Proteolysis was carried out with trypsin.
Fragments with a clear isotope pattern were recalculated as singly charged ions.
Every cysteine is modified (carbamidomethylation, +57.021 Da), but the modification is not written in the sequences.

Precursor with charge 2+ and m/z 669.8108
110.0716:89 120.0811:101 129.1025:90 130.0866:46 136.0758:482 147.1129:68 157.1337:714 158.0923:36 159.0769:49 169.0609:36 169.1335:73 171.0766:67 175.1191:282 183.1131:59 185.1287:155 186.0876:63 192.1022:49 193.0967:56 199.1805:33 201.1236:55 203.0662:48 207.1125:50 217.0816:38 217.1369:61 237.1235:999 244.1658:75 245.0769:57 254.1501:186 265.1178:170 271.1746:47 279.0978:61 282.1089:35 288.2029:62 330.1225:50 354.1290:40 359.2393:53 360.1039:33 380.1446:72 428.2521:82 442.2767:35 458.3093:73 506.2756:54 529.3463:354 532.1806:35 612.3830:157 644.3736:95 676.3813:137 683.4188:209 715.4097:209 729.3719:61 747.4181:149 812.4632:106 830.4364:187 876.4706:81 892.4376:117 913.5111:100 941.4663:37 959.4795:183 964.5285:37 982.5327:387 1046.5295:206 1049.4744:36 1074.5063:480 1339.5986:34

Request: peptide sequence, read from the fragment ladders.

The precursor is at m/z 669.8108, its charge is 2+, and its neutral mass is 1337.607 Da.

y ladder, read from the C-terminal end, beginning with water plus a proton (19.018):
y1 175.1191: +156.1013 = R
y2 288.2029: +113.0838 = L/I
y4 458.3093: +170.1064 = a gap (could be A + V, or G + L/I, in either order)
y5 529.3463: +71.0370 = A
y6 644.3736: +115.0273 = D
y7 715.4097: +71.0361 = A
y8 830.4364: +115.0267 = D
y9 959.4795: +129.0431 = E
y10 1074.5063: +115.0268 = D
The last y ion falls 264.11 short of MH+, which corresponds to a gap (could be T + Y, in either order)

b series, N-terminal end first, starting from the mass of a proton (1.007):
b2 265.1178: +264.1105 = a gap (could be T + Y, in either order)
b3 380.1446: +115.0268 = D

Partial sequence: <264.1105>DEDADA<170.1064>LR. L stands for leucine or isoleucine, which have the same mass.

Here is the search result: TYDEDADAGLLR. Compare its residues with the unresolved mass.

264.1105 = TY (calculated 264.111)
170.1064 = GL (calculated 170.106)
Whole peptide: calculated 1337.610 Da, measured 1337.607.

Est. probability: 99%
Peak assignments: 136.0758 -> Imm-Y | 158.0923 -> y1-NH3+ | 175.1191 -> y1+ | 217.0816 -> int DE-CO | 237.1235 -> a2+ | 245.0769 -> int DE | 265.1178 -> b2+ | 271.1746 -> y2-NH3+ | 279.0978 -> int YD | 288.2029 -> y2+ | 360.1039 -> int DED | 380.1446 -> b3+ | 458.3093 -> y4+ | 529.3463 -> y5+ | 644.3736 -> y6+ | 715.4097 -> y7+ | 830.4364 -> y8+ | 941.4663 -> y9-H2O+ | 959.4795 -> y9+ | 1074.5063 -> y10+